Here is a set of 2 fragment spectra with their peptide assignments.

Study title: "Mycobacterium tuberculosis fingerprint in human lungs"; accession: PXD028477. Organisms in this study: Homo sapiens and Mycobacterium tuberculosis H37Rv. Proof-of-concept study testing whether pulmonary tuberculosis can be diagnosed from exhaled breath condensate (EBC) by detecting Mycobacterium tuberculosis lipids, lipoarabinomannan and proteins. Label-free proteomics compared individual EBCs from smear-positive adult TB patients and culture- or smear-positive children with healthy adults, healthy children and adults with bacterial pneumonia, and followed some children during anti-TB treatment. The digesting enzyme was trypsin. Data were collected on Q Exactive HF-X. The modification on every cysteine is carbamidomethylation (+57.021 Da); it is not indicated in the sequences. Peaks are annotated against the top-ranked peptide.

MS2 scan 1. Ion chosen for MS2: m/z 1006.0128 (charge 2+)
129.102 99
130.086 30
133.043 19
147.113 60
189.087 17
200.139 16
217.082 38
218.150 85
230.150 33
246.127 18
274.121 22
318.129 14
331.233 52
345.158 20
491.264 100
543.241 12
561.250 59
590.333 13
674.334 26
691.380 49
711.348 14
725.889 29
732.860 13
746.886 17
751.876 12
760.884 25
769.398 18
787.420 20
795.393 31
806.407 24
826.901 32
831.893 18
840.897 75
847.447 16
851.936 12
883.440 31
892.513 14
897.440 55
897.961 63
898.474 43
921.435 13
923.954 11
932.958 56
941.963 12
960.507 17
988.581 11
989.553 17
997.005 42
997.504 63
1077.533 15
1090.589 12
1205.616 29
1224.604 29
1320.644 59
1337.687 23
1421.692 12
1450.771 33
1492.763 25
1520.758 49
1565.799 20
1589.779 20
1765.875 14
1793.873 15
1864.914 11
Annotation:
147.11 → y1+ +K
218.15 → y2+ +A
331.23 → y3+ +L
491.26 → y4+ +C
590.33 → y5+ +V
691.38 → y6+ +T
806.41 → y7+ +D
921.44 → y8+ +D
1077.53 → y9+ +R
1224.60 → y10+ +F
1337.69 → y11+ +L
1450.77 → y12+ +L
725.89 → y12++
1565.80 → y13+ +D
847.45 → y14++ +K
217.08 → b2+ +SE
318.13 → b3+ +T
561.25 → b5+ +KD
674.33 → b6+ +L
787.42 → b7+ +L
1090.59 → b9+ +FR
1205.62 → b10+ +D
1320.64 → b11+ +D
1421.69 → b12+ +T
711.35 → b12++
1520.76 → b13+ +V
760.88 → b13++
840.90 → b14++ +C
1793.87 → b15+ +L
897.44 → b15++
1864.91 → b16+ +A
932.96 → b16++
129.10 → y1-H2O+
130.09 → y1-NH3+
200.14 → y2-H2O+
543.24 → b5-H2O+
751.88 → b13-H2O++
831.89 → b14-H2O++
923.95 → b16-H2O++
189.09 → a2+
1492.76 → a13+
1765.88 → a15+
997.01 → precursor-H2O++
997.50 → precursor-NH3++
230.15 → TK internal
246.13 → CL-CO internal
274.12 → CL internal
345.16 → CLA internal
133.04 → imm C(cam)
Possible peptides:
1. SETKDLLFRDDTVCLAK, probability 99%
PTMs: only the fixed ones; Formula: C86H143N23O30S; Explained intensity: 82%

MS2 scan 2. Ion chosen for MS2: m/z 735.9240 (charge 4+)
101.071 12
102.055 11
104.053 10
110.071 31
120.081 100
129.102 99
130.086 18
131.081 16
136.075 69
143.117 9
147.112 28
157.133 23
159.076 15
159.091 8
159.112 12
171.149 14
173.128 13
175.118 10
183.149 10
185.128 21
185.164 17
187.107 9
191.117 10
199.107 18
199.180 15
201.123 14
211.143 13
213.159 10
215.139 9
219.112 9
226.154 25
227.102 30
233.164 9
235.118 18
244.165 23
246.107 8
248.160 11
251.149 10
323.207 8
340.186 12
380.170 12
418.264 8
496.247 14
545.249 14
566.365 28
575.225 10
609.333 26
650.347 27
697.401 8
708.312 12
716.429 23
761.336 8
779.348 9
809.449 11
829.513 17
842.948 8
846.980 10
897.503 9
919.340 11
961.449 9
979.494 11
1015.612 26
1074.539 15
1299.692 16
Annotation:
147.11 → y1+ +K
248.16 → y2+ +T
418.26 → y4+ +GI
716.43 → y7+ +GQL
829.51 → y8+ +L
1015.61 → y10+ +SV
846.98 → y16++
897.50 → y17++ +T
159.08 → b2+ +SA
246.11 → b3+ +S
496.25 → b5+ +LH
609.33 → b6+ +L
842.95 → b16++
129.10 → y1-H2O+
130.09 → y1-NH3+
201.12 → y4-NH3++
131.08 → a2+
101.07 → imm Q
110.07 → imm H
136.08 → imm Y
Possible peptides:
1. SASLHLPKLSITGTYDLKSVLGQLGITK, probability 90%
PTMs: none; Formula: C133H226N34O40; Explained intensity: 40%